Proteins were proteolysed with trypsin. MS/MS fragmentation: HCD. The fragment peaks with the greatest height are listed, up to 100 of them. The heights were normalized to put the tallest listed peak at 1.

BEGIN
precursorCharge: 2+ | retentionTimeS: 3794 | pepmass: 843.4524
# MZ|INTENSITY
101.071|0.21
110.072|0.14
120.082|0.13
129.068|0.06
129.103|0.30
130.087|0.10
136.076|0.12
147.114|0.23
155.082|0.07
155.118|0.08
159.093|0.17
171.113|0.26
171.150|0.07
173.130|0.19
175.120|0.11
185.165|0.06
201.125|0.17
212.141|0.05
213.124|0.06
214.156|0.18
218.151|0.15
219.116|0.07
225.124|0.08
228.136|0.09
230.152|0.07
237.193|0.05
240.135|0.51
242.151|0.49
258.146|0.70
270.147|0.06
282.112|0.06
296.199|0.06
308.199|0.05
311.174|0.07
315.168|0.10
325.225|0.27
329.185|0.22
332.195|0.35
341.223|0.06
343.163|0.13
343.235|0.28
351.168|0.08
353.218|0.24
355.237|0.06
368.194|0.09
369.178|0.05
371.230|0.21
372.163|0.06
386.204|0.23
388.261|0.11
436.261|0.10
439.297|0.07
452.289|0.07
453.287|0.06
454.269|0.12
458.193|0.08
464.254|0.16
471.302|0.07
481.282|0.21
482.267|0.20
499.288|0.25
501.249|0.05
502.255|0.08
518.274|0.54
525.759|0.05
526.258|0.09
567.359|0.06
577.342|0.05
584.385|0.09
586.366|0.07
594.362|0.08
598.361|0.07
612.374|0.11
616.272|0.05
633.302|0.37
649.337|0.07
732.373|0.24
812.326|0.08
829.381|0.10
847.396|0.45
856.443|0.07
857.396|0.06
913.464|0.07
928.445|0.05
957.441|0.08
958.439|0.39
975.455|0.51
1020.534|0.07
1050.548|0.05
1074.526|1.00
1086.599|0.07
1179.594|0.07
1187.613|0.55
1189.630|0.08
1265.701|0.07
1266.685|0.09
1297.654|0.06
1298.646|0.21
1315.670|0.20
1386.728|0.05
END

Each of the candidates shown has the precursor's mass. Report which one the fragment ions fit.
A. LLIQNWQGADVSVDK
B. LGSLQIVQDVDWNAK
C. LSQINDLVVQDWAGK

Best fit: B
b and y ions with a match: 1 for A, 16 for B and 3 for C.

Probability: 99%
Fragment annotation: 147.114 y1 | 218.151 y2 | 332.195 y3 | 518.274 y4 | 633.302 y5 | 732.373 y6 | 847.396 y7 | 975.455 y8 | 1074.526 y9 | 1187.613 y10 | 1315.670 y11 | 171.113 b2 | 258.146 b3 | 371.230 b4 | 499.288 b5 | 612.374 b6 | 129.103 y1-H2O | 130.087 y1-NH3 | 201.125 y2-NH3 | 315.168 y3-NH3 | 501.249 y4-NH3 | 616.272 y5-NH3 | 829.381 y7-H2O | 957.441 y8-H2O | 958.439 y8-NH3 | 1297.654 y11-H2O | 1298.646 y11-NH3 | 649.337 y11-H2O++ | 240.135 b3-H2O | 353.218 b4-H2O | 481.282 b5-H2O | 482.267 b5-NH3 | 594.362 b6-H2O | 230.152 a3 | 343.235 a4 | 214.156 internal-LQ-CO | 228.136 internal-VQ | 242.151 internal-LQ | 311.174 internal-SLQ-H2O | 329.185 internal-SLQ | 341.223 internal-QIV | 343.163 internal-VQD | 355.237 internal-LQI | 386.204 internal-GSLQ | 458.193 internal-QDVD | 101.071 immonium Q | 159.093 immonium W